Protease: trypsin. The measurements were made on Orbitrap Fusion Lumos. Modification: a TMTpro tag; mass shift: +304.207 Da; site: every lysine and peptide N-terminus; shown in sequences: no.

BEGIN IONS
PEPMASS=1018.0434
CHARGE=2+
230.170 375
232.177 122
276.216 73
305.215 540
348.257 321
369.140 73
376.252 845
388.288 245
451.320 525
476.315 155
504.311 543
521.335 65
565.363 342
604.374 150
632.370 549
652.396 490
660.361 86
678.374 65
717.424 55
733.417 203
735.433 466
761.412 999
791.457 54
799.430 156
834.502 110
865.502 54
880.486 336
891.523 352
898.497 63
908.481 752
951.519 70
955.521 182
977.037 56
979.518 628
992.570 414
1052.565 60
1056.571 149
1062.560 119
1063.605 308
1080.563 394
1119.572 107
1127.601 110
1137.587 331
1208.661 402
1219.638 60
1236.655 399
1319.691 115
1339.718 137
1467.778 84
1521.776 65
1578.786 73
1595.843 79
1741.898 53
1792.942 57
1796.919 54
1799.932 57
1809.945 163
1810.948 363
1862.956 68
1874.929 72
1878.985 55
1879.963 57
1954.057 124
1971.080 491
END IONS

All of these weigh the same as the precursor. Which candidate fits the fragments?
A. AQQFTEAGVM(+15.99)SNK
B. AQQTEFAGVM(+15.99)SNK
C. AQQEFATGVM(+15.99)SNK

C - AQQEFATGVM(+15.99)SNK.

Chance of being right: 99%
What each peak is: 305.215 whole tag, 348.257 a1, 376.252 b1, 451.320 y1, 476.315 a2, 504.311 b2, 565.363 y2, 604.374 a3, 632.370 b3, 652.396 y3, 733.417 a4, 735.433 y4-CH4SO, 761.412 b4, 799.430 y4, 834.502 y5-CH4SO, 880.486 y5-H2O, 891.523 y6-CH4SO, 898.497 y5, 908.481 b5, 951.519 a6, 955.521 y6, 979.518 b6, 992.570 y7-CH4SO, 1052.565 a7, 1056.571 y7, 1062.560 b7-H2O, 1063.605 y8-CH4SO, 1080.563 b7, 1119.572 b8-H2O, 1127.601 y8, 1137.587 b8, 1208.661 a9, 1219.638 b9-NH3, 1236.655 b9, 1319.691 b10-CH4SO, 1339.718 y10-CH4SO, 1467.778 y11-CH4SO, 1595.843 y12-CH4SO